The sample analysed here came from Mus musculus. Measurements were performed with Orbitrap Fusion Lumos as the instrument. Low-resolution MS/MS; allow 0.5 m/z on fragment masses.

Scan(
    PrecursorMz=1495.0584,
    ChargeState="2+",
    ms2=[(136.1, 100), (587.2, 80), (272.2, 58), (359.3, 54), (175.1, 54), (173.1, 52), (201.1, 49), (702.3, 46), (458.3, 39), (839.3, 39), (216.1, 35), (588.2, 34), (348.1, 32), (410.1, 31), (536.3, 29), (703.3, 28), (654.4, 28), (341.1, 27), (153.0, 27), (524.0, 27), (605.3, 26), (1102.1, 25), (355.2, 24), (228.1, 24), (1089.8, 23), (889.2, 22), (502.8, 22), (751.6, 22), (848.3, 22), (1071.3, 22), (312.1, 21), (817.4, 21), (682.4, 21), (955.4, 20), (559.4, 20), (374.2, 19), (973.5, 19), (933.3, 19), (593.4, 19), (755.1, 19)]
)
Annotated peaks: none
Rank 1: no confident match
Observed mass: 2988.102 Da